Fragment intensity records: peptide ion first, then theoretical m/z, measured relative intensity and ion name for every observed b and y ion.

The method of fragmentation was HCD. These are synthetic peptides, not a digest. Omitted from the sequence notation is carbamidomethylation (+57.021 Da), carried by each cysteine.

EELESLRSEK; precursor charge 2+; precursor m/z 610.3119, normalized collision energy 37
147.113, 170 (y1) / 259.092, 669 (b2) / 276.155, 10 (y2) / 360.206, 70 (y6^2+) / 363.187, 80 (y3) / 372.177, 60 (b3) / 424.727, 80 (y7^2+) / 481.269, 180 (y8^2+) /
519.289, 160 (y4) / 545.791, 40 (y9^2+) / 632.373, 200 (y5) / 719.405, 999 (y6) / 848.447, 969 (y7) / 857.436, 30 (b7) / 961.531, 699 (y8) / 1073.511, 80 (b9) /
1090.574, 70 (y9)

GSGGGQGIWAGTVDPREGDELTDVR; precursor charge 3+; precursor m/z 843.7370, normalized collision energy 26
175.119, 20 (y1) / 259.104, 20 (b4) / 274.187, 270 (y2) / 316.125, 10 (b5) / 444.184, 30 (b6) / 501.205, 20 (b7) / 614.289, 40 (b8) / 643.820, 999 (y11^2+) /
701.334, 20 (y12^2+) / 732.389, 30 (y6) / 750.868, 10 (y13^2+) / 800.369, 30 (b9) / 801.392, 40 (y14^2+) / 829.903, 170 (y15^2+) / 865.421, 190 (y16^2+) / 871.406, 20 (b10) /
958.461, 430 (y17^2+) / 1015.003, 50 (y18^2+) / 1043.514, 190 (y19^2+) / 1107.543, 20 (y20^2+) / 1128.543, 10 (b13) / 1136.054, 10 (y21^2+) / 1243.570, 50 (b14) / 1286.634, 50 (y11)

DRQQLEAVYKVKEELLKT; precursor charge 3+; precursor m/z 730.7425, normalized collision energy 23
248.160, 440 (y2) / 361.245, 80 (y3) / 421.212, 80 (b7^2+) / 474.329, 80 (y4) / 480.292, 40 (y8^2+) / 603.371, 40 (y5) / 625.871, 40 (y10^2+) / 665.859, 200 (b11^2+) /
710.924, 80 (y12^2+) / 732.414, 80 (y6) / 770.379, 80 (b6) / 794.428, 120 (b13^2+) / 841.416, 80 (b7) / 858.949, 120 (b14^2+) / 860.509, 80 (y7) / 915.491, 240 (b15^2+) /
940.485, 120 (b8) / 959.577, 120 (y8) / 972.033, 999 (b16^2+) / 1103.548, 80 (b9)

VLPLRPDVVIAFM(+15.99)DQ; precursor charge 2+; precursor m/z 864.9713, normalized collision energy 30
147.076, 320 (y1) / 213.160, 270 (b2) / 262.103, 899 (y2) / 310.213, 40 (b3) / 409.139, 999 (y3) / 445.777, 200 (b8^2+) / 495.311, 150 (b9^2+) / 551.853, 250 (b10^2+) /
556.207, 539 (y4) / 579.398, 280 (b5) / 587.371, 220 (b11^2+) / 627.244, 320 (y5) / 660.906, 20 (b12^2+) / 740.328, 160 (y6) / 758.895, 100 (y13^2+) / 791.477, 320 (b7) /
839.397, 40 (y7) / 890.546, 609 (b8) / 989.614, 689 (b9) / 1102.698, 979 (b10) / 1150.545, 40 (y10) / 1173.735, 879 (b11) / 1320.804, 480 (b12) / 1419.730, 10 (y12) /
1467.839, 190 (b13) / 1516.783, 170 (y13) / 1582.866, 50 (b14)

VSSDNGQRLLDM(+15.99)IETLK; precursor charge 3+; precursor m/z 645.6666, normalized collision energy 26
147.113, 30 (y1) / 187.108, 220 (b2) / 260.197, 10 (y2) / 361.245, 20 (y3) / 389.167, 20 (b4) / 433.220, 20 (y7^2+) / 490.287, 20 (y4) / 603.371, 20 (y5) /
624.355, 60 (y10^2+) / 688.384, 30 (y11^2+) / 716.895, 100 (y12^2+) / 750.407, 60 (y6) / 773.917, 170 (y13^2+) / 831.430, 140 (y14^2+) / 865.434, 100 (y7) / 874.946, 969 (y15^2+) /
918.462, 999 (y16^2+) / 978.518, 30 (y8)

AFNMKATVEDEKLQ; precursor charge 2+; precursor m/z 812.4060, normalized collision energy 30
147.076, 320 (y1) / 219.113, 280 (b2) / 260.160, 430 (y2) / 333.156, 999 (b3) / 388.255, 280 (y3) / 464.196, 200 (b4) / 517.298, 240 (y4) / 554.261, 20 (b10^2+) /
580.812, 90 (y10^2+) / 592.291, 100 (b5) / 632.325, 130 (y5) / 646.332, 140 (y11^2+) / 663.328, 370 (b6) / 682.829, 70 (b12^2+) / 703.353, 150 (y12^2+) / 739.371, 589 (b13^2+) /
761.368, 200 (y6) / 764.376, 170 (b7) / 776.887, 50 (y13^2+) / 860.436, 130 (y7) / 863.444, 150 (b8) / 961.484, 230 (y8) / 992.487, 130 (b9) / 1032.521, 430 (y9) /
1107.514, 240 (b10) / 1160.616, 210 (y10) / 1236.557, 290 (b11) / 1291.656, 60 (y11) / 1364.651, 140 (b12) / 1405.699, 50 (y12) / 1477.736, 30 (b13)